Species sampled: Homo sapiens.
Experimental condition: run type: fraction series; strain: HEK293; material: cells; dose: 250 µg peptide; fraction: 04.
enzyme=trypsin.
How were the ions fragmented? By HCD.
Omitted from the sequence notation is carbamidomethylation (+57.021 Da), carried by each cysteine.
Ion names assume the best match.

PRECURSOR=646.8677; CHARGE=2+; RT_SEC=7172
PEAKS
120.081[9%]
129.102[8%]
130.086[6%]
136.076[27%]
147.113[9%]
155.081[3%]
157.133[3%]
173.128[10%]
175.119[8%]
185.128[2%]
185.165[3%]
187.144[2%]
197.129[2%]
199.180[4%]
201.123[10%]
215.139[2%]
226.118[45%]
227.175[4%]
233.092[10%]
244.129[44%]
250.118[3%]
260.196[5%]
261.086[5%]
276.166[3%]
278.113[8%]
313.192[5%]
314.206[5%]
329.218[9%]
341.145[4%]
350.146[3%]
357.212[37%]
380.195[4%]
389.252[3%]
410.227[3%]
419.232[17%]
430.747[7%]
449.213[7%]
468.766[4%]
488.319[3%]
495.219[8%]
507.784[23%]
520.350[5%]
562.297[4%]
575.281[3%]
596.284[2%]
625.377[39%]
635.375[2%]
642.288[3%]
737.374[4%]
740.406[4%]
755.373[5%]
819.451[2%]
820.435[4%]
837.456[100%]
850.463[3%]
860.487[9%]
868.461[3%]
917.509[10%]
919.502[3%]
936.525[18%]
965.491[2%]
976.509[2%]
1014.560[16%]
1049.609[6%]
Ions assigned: 175.12 y1 | 187.14 internal-IT-CO | 197.13 internal-VP | 199.18 internal-LL-CO | 215.14 internal-IT | 226.12 b2-H2O | 227.18 internal-LL | 244.13 b2 | 276.17 y2 | 313.19 y5 2+ | 314.21 internal-VIT | 329.22 a3 | 350.15 internal-PDH | 357.21 b3 | 389.25 y3 | 410.23 y7-H2O 2+ | 419.23 y7 2+ | 449.21 internal-VPDH | 468.77 y8 2+ | 488.32 y4 | 562.30 internal-PDHVI | 625.38 y5 | 740.41 y6 | 819.45 y7-H2O | 820.44 y7-NH3 | 837.46 y7 | 919.50 y8-NH3 | 936.53 y8 | 1049.61 y9
First choice: [Carbamyl]-SLLVPDHVITR, near certain
Precursor error: -3.1 ppm | Share of listed intensity explained: 62% | Cleavages seen: 9 of 10 | Protein match: Adenylate kinase 4, mitochondrial (AK4, P27144) | Residues: 61-71 | Species: Homo sapiens | Order not shown by the fragments: S1-L2